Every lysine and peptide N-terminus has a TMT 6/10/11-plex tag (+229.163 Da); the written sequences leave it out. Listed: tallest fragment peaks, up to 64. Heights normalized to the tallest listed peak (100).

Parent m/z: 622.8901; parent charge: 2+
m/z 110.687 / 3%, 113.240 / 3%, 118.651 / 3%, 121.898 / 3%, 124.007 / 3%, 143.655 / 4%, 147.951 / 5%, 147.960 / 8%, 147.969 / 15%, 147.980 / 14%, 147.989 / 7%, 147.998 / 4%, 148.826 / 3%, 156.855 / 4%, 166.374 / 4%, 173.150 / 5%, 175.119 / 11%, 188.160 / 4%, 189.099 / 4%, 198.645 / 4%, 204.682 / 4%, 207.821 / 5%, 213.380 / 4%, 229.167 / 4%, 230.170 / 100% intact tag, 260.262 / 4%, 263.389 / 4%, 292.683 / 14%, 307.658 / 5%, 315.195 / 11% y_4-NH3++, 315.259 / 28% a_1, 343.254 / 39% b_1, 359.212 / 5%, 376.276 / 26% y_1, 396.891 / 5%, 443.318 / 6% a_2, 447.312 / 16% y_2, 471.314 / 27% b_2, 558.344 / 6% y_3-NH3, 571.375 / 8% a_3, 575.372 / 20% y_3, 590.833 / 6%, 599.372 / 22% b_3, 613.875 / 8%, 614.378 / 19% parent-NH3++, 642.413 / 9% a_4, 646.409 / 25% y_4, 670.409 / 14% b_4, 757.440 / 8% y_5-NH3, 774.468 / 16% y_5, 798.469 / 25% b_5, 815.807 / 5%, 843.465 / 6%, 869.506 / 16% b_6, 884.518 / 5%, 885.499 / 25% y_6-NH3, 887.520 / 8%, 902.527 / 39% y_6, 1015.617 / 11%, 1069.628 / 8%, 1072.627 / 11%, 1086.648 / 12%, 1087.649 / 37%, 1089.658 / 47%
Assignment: IQQAQAK (prob. 0.99)
Formula: C49[13C]8H99N13[15N]2O15
Calculated monoisotopic mass: 1243.7654 Da
Mass error: +0.2 ppm
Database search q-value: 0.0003
Observed mass: 1243.766 Da

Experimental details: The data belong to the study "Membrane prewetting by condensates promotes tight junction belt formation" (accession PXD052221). The sample under study is from Canis lupus familiaris. Sample details: strain: MDCK-II. Cleavage enzyme: trypsin. Acquisition instrument: Orbitrap Fusion Lumos.